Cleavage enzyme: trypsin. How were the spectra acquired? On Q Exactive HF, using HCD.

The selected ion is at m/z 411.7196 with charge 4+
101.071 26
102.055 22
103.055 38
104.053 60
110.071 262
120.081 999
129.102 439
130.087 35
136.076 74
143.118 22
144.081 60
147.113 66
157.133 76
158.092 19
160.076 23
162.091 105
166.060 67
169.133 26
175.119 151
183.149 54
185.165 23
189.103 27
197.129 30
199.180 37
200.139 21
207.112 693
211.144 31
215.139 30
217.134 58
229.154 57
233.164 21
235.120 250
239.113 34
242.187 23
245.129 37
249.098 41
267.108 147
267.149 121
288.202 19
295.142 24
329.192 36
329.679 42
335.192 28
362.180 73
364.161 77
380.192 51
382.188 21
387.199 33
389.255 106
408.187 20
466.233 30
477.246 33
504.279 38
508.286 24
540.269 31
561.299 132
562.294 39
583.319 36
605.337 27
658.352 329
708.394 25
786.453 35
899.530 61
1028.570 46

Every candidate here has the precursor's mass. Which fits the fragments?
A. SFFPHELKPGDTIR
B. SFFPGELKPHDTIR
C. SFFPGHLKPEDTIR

(A)
For the b and y ions, the match counts are 11 for A, 5 for B and 5 for C.

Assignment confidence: 99%
Assignments:
102.055: imm(E)
110.071: imm(H)
120.081: imm(F)
158.092: y1-NH3
175.119: y1
197.129: internal-TI-H2O
207.112: a2
215.139: internal-TI
217.134: internal-FP-CO
235.120: internal-PH
239.113: internal-HE-CO
242.187: internal-LK
245.129: internal-FP
249.098: internal-HE-H2O
267.108: internal-HE
267.149: internal-FF-CO
288.202: y2
295.142: internal-FF
329.679: y6++
362.180: internal-HEL-H2O
364.161: b3-H2O
380.192: internal-HEL
382.188: internal-FPH
389.255: y3
477.246: internal-PHEL
504.279: y4
508.286: internal-HELK
561.299: y5
583.319: y10++
605.337: internal-PHELK
658.352: y6
786.453: y7
899.530: y8
1028.570: y9